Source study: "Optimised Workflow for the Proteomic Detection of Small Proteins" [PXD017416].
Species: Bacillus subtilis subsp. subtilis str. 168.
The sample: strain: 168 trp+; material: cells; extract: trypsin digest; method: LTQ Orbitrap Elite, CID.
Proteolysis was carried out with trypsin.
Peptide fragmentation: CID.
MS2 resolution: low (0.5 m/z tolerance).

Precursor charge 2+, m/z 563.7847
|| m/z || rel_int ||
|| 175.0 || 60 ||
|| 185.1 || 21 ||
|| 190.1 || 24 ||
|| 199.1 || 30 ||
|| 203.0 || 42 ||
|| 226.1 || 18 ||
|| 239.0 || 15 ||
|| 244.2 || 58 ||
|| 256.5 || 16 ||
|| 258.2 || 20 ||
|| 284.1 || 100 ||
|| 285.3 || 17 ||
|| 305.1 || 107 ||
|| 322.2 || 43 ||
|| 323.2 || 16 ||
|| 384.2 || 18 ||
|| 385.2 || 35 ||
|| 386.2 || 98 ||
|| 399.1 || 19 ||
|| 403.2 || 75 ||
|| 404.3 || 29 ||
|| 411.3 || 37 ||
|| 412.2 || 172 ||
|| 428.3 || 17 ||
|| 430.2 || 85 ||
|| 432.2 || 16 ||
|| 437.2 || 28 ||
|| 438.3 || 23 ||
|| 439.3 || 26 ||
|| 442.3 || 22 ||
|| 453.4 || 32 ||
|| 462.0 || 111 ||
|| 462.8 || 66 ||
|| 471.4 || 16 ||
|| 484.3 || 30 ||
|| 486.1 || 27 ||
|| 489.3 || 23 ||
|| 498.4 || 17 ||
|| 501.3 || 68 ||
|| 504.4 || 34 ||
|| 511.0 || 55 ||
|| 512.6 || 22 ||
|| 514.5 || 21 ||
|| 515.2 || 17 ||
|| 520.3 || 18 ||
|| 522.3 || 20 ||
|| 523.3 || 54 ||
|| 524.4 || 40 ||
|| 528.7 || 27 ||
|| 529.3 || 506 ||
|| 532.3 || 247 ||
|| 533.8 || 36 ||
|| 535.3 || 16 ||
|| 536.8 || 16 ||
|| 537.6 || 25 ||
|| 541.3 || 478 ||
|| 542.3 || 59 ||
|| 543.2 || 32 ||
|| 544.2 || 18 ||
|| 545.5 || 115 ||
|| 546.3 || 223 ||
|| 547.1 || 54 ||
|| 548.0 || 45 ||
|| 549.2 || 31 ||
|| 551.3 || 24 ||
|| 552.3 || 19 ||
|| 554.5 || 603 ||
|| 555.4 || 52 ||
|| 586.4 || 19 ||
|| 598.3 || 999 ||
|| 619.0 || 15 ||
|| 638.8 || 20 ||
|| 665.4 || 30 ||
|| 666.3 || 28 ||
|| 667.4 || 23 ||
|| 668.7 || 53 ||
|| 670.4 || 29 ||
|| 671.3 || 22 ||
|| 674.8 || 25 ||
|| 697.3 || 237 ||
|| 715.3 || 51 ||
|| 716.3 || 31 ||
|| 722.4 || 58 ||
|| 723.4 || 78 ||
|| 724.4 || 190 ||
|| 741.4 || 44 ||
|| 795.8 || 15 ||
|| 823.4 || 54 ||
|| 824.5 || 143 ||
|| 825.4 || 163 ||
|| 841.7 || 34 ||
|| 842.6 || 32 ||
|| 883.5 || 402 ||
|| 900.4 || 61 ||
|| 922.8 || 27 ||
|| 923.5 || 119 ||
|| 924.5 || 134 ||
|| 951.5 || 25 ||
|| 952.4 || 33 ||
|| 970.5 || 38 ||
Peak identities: 386.2 -> y3; 598.3 -> y5; 697.3 -> y6; 883.5 -> y7; 970.5 -> y8; 244.2 -> b2; 430.2 -> b3; 529.3 -> b4; 741.4 -> b6; 412.2 -> b3-H2O; 723.4 -> b6-H2O; 554.5 -> prec-H2O++
Candidate sequences: {"[Carbamidomethyl]-VSWVPDPNR": "80%"}
Observed mass: 1125.555 Da